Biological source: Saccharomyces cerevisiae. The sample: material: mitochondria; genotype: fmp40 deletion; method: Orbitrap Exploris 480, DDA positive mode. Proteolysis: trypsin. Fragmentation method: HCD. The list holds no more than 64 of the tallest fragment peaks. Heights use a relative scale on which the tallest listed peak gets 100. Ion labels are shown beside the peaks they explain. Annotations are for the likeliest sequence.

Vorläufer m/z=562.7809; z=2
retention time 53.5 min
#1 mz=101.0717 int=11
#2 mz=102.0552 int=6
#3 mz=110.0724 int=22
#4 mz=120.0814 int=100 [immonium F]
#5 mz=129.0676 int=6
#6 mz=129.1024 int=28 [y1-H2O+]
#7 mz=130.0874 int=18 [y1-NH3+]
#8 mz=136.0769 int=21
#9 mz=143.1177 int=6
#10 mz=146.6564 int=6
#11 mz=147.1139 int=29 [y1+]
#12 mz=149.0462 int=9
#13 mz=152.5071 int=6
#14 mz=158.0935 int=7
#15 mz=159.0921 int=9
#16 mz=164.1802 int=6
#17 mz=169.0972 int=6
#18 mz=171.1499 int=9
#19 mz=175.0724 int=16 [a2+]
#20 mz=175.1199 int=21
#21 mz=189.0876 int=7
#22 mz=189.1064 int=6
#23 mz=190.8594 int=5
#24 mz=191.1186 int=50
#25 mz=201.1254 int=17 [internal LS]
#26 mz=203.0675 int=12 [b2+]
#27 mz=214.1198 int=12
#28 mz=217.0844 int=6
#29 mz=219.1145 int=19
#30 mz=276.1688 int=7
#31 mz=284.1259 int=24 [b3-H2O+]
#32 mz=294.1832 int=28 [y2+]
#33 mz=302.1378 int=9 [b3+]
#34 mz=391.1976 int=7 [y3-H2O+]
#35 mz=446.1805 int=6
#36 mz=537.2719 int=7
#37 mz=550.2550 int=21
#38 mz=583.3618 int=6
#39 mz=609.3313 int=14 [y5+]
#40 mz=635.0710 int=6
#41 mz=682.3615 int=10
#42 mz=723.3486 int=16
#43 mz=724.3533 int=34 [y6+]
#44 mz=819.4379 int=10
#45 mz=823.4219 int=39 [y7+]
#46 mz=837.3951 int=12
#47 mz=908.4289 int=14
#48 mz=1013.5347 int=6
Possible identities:
* DSVVDLSDFK (confidence 99%)
Modified residues: none | Molecular formula: C49H77N11O19 | Share of listed intensity explained: 50% | Bonds covered: 6 of 9 | Taxon: Saccharomyces cerevisiae